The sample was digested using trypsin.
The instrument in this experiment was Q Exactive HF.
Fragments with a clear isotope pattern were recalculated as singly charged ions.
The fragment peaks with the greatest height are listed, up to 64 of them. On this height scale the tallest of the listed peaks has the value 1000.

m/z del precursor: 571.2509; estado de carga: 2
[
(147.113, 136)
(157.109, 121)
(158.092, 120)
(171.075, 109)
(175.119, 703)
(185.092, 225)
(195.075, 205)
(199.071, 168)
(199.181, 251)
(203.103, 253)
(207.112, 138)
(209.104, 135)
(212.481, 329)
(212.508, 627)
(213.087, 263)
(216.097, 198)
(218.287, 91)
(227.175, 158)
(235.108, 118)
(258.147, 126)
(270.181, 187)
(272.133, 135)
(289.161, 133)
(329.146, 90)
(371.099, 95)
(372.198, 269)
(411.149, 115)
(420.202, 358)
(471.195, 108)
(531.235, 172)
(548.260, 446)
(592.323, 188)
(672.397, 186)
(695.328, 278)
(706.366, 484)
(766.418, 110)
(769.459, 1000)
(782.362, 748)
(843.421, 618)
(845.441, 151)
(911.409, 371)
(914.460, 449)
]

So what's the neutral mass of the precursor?
Take the m/z, subtract 1.00728, multiply what remains by 2, and you get 1140.487 Da.

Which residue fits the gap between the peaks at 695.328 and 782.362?
The step is 87.034; serine (S) has residue mass 87.032 and matches it.

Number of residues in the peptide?
Residue count: 9.

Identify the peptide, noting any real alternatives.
{"ETESFQMNR": 0.99}

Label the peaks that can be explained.
y1-H2O at 157.109 | y1-NH3 at 158.092 | y1 at 175.119 | a2 at 203.103 | b2-H2O at 213.087 | y2-NH3 at 272.133 | y2 at 289.161 | y3 at 420.202 | y4-NH3 at 531.235 | y4 at 548.260 | y5 at 695.328 | y6 at 782.362 | y7 at 911.409

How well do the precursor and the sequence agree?
The calculated m/z equals 571.2508; accordingly, the error equals +0.2 ppm.

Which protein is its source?
Acetyl-CoA carboxylase 1 (ACACA, Q13085), residues 599 to 607.